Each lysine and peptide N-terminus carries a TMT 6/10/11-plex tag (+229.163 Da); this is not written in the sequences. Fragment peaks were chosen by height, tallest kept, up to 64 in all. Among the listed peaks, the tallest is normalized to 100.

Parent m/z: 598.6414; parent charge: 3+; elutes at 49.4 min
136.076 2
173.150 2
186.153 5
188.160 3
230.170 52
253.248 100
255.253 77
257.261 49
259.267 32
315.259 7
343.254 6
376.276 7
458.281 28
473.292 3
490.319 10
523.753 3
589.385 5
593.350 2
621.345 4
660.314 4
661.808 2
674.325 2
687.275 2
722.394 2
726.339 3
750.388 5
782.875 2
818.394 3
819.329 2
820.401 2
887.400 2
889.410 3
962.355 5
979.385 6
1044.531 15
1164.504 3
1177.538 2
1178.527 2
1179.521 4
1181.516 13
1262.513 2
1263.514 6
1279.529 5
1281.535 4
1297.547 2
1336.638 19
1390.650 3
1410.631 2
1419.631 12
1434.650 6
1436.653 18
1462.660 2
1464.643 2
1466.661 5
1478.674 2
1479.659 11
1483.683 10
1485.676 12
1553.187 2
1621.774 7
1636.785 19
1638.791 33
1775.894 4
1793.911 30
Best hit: none found
Neutral mass: 1792.902 Da

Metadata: Sample source (organism): Lathyrus oleraceus subsp. oleraceus. Recorded for this sample: material: seed protein isolate. Digestion protease: trypsin. Analysis was carried out on Q Exactive.